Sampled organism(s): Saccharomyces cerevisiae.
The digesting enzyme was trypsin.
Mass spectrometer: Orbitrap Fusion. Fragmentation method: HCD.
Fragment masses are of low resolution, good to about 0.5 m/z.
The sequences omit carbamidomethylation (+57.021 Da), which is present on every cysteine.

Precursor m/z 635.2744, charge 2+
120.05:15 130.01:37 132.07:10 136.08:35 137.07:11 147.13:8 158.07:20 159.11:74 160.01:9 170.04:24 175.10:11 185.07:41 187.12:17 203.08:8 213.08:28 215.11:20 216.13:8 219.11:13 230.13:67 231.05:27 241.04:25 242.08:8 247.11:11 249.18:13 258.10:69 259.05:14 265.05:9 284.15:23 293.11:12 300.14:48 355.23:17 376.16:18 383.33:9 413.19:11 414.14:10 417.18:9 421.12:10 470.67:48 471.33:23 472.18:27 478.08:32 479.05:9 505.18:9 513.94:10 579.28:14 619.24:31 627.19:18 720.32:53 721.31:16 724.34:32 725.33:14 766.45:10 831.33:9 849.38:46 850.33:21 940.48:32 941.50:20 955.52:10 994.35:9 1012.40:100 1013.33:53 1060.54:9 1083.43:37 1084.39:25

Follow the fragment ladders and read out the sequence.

The precursor at m/z 635.2744 with charge 2+ has a neutral mass of 1268.534 Da.

y series, C-terminal end first, starting from the mass of water plus a proton (19.018):
y 185.07: +166.05 = a gap, left open
y 300.14: +115.07 = D
y 472.18: +172.04 = a gap that could be A + T, or D + G
y 619.24: +147.06 = F
y 720.32: +101.08 = T
y 849.38: +129.06 = E
y 1012.40: +163.02 = Y
y 1083.43: +71.03 = A
Step from the final y ion to the whole peptide (MH+): 186.11 = W

b series (read from the N-terminus; start 1.007, a proton):
b2 258.10: +257.09 = a gap that could be A + W, or C(+57.02) + P, or E + K/Q, or R + T
b3 421.12: +163.02 = Y

The steps fix WAYETF<gap 172.04>D<gap 166.05>, where a mass stands for residues that they leave open.

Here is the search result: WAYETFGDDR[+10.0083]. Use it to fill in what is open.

172.04: GD, 172.048 by calculation
166.05: R[+10.0083], 166.109 by calculation
Total: 1268.534 Da calculated, 1268.534 Da from the precursor.

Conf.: 99%
Ions assigned:
185.07  y1
300.14  y2
472.18  y4
619.24  y5
720.32  y6
849.38  y7
1012.40  y8
1083.43  y9
258.10  b2
421.12  b3
831.33  y7-H2O
994.35  y8-H2O
230.13  a2
120.05  Imm-F
136.08  Imm-Y
721.31  y6 isotope
850.33  y7 isotope
1013.33  y8 isotope
1084.39  y9 isotope